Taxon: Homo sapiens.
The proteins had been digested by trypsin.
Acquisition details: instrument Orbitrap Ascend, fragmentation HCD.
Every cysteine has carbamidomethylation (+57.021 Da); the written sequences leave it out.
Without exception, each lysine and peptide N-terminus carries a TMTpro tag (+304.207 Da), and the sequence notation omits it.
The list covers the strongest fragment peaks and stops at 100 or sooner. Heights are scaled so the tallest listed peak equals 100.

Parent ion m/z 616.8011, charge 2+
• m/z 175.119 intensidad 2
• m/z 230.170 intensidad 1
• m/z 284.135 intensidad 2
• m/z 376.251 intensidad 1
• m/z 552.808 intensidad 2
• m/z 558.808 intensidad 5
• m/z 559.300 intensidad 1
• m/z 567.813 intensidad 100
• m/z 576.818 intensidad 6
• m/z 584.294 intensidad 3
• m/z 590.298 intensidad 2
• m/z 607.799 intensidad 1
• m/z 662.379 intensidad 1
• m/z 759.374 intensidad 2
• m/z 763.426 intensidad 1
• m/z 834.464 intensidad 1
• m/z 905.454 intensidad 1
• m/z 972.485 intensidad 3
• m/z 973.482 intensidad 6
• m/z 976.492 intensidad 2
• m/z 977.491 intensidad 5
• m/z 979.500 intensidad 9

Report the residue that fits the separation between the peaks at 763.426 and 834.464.
The residue mass of alanine (A) is 71.037, which matches the gap of 71.038.

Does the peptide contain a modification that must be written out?
Yes, the following: phosphorylation on S8.

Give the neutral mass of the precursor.
The value is 1231.588 Da, the product of (m/z − 1.00728) and 2.

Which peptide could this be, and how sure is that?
{"AASQTAGS(ph)R": "99%"}

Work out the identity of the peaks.
| m/z | ion |
|---|---|
| 175.119 | y1 |
| 376.251 | b1 |
| 567.813 | parent-H3PO4++ |
| 607.799 | parent-H2O++ |
| 662.379 | b4 |
| 759.374 | y8-H3PO4 |
| 763.426 | b5 |
| 834.464 | b6 |

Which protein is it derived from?
Inactive tyrosine-protein kinase PRAG1 (PRAG1, Q86YV5), residues 268 to 276.